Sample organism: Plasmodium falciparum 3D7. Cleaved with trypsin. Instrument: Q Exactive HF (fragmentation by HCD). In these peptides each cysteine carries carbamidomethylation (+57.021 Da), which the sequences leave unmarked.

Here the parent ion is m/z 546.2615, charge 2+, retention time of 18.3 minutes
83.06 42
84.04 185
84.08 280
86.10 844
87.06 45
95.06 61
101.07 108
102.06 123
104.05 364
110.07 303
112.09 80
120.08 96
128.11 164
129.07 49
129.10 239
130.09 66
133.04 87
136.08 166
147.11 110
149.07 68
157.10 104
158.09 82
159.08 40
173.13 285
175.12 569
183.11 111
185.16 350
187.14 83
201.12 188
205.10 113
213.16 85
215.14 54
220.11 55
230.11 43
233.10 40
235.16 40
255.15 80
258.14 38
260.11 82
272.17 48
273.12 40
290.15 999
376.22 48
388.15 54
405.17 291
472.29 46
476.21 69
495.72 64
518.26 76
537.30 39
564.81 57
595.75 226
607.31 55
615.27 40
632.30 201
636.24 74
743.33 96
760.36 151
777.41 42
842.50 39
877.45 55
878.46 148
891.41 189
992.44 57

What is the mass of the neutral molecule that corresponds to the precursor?
In daltons, 1090.508, from (m/z − 1.00728) × 2.

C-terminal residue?
Residue: arginine (R).

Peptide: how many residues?
9 residues.

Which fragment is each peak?
175.12 y1 +R; 290.15 y2 +D; 405.17 y3 +N(deam); 518.26 y4 +L; 632.30 y5 +N; 760.36 y6 +Q; 891.41 y7 +M; 992.44 y8 +T; 201.12 b2 +VT; 158.09 y1-NH3; 273.12 y2-NH3; 388.15 y3-NH3; 615.27 y5-NH3; 743.33 y6-NH3; 183.11 b2-H2O; 173.13 a2; 205.10 int(TM-CO); 233.10 int(TM); 260.11 int(MQ); 84.04 imm. Q-NH3; 86.10 imm. L/I; 87.06 imm. N; 101.07 imm. Q; 104.05 imm. M; 112.09 imm. R-NH3

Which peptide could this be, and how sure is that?
VTMQNLN(deam)DR
Match confidence: confident, 99%

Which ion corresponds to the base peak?
The peak at m/z 290.15 is the ion y2, which here means the last 2 residues (DR), charge 1+.